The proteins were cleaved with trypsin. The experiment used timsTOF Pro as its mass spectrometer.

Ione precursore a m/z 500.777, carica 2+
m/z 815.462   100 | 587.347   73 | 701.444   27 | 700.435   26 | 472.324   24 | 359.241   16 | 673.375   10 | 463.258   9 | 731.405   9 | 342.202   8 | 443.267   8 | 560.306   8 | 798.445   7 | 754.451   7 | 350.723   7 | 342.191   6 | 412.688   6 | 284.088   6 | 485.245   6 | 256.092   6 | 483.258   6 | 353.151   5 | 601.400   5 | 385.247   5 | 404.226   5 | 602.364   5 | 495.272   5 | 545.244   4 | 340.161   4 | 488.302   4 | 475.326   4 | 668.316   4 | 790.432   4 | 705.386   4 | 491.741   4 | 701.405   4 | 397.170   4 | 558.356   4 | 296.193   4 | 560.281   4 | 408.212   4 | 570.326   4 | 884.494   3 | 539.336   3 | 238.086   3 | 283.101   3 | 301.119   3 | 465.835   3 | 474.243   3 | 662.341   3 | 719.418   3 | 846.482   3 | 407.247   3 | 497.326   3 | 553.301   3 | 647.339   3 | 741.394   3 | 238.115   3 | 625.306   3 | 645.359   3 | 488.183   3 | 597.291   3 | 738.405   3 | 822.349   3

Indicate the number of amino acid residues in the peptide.
Its length is 9 residues.

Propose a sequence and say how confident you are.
{"GQDIDILAR": 0.99}

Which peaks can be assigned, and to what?
283.101 (b_3-H2O) | 284.088 (b_3-NH3) | 301.119 (b_3) | 342.202 (y_6-NH3++) | 350.723 (y_6++) | 359.241 (y_3) | 397.170 (b_4-NH3) | 463.258 (y_8-H2O++) | 472.324 (y_4) | 570.326 (y_5-NH3) | 587.347 (y_5) | 700.435 (y_6) | 798.445 (y_7-NH3) | 815.462 (y_7)

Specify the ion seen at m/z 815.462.
m/z 815.462 is due to y_7, that is, the last 7 residues (DIDILAR), charge 1+.

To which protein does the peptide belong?
Aminopeptidase P (BruAb1_1413, Q57C91), residues 461 to 469.

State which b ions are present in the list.
b3.

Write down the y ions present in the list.
y3, y4, y5, y6 and y7.